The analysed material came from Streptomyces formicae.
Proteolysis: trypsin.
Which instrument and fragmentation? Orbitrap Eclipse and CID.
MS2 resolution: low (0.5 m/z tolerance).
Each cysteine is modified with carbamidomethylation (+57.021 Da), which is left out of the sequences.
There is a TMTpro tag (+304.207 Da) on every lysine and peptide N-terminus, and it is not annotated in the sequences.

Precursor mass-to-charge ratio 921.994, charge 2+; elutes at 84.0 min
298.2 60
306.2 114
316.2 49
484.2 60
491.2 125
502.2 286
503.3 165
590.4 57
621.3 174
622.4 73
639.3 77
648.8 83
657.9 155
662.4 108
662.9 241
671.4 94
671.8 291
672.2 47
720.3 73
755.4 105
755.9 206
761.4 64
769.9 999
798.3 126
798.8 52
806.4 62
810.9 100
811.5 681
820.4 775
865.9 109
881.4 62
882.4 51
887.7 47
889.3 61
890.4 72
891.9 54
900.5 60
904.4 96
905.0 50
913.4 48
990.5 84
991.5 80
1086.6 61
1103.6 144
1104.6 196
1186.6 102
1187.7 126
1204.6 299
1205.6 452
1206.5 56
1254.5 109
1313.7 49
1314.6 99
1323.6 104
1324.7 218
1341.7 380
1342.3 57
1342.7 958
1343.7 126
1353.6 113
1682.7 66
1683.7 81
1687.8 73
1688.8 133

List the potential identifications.
* WVNGQTLTHPVTW	0.99

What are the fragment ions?
306.2: y2
484.2: y4-18
491.2: b1
502.2: y4
590.4: b2
621.3: y5-18
622.4: y5-18+i
639.3: y5
671.4: b9^2
761.4: b4
769.9: b11^2
820.4: b12^2
889.3: b5
990.5: b6
1086.6: b7-17
1103.6: b7
1186.6: b8-18
1187.7: b8-17
1204.6: b8
1313.7: a9
1323.6: b9-18
1324.7: b9-17
1341.7: b9

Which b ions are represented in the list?
b1, b2, b4, b5, b6, b7, b8, b9, b11 and b12.

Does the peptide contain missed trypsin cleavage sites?
Zero.

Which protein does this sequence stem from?
Amine oxidase (KY5_6313, A0A291QHY4), residues 374 to 386.

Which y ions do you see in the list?
y2, y4 and y5.